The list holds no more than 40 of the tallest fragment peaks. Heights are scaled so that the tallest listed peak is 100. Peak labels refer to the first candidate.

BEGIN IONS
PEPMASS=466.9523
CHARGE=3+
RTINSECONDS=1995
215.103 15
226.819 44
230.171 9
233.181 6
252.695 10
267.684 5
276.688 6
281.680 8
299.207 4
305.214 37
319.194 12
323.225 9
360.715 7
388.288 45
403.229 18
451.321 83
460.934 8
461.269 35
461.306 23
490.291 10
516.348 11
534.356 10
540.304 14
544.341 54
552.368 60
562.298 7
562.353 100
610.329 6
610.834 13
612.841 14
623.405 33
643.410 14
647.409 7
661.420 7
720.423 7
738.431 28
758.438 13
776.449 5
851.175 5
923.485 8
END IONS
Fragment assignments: y1 +K[TMTpro] at 451.321, y2 +T at 552.368, y2++ at 276.688, y3 +A at 623.405, y4 +D at 738.431, b2 +EK[TMTpro] at 562.353, b2++ at 281.680, b3 +V at 661.420, b4 +D at 776.449, y2-H2O++ at 267.684, y4-H2O at 720.423, y4-H2O++ at 360.715, b2-H2O at 544.341, b3-H2O at 643.410, b4-H2O at 758.438, a2 at 534.356, int(VD) at 215.103, int(K[TMTpro]VD) at 647.409, tag ion at 305.214
Proposed peptide: EK[TMTpro]VDATK[TMTpro]
Assignment confidence: secure, 99%
Close rivals: n/a
Error: -1.8 ppm; Explained intensity: 62%; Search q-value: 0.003; Observed mass: 1397.835 Da; Stretches of unproven order: E1-K2

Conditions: For digestion, trypsin was used. Acquisition was done on Orbitrap Fusion Lumos.